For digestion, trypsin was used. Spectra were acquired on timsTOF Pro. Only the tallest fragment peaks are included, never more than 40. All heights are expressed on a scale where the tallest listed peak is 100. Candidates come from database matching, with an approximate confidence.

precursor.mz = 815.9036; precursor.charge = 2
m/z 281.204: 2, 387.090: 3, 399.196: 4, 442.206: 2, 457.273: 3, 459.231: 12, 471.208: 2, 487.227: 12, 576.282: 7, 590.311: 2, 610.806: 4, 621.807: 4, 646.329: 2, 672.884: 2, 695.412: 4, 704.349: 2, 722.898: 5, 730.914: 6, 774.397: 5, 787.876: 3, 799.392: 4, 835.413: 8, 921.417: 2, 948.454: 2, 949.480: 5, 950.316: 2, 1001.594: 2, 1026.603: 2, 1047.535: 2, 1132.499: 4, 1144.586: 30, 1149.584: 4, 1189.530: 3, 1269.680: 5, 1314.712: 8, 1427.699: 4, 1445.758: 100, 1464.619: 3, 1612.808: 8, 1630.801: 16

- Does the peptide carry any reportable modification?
  No modifications to list.

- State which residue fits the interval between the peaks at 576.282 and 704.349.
  Observed 128.067, residue mass 128.059, matched to glutamine (Q).

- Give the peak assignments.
  y5 = 576.282, y6 +Q = 704.349, y8 +IM = 948.454, y9 +V = 1047.535, y10 +P = 1144.586, y11 2+ +F = 646.329, y13 +PG = 1445.758, b5 = 487.227, y13-H2O = 1427.699, a5 = 459.231, precursor = 1630.801

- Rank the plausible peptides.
  ANPGFPVIMQWTGGR (secure)

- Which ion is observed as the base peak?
  m/z 1445.758: y13, the last 13 residues (PGFPVIMQWTGGR), charge 1+.

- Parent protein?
  Fatty acid synthase subunit beta (PDIGIT_LOCUS13349, A0A9W4UNV6), residues 730 to 744.

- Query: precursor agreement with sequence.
  The m/z calculates to 815.9116, so the error is -9.8 ppm.

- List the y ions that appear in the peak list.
  y5, y6, y8, y9, y10, y11 and y13.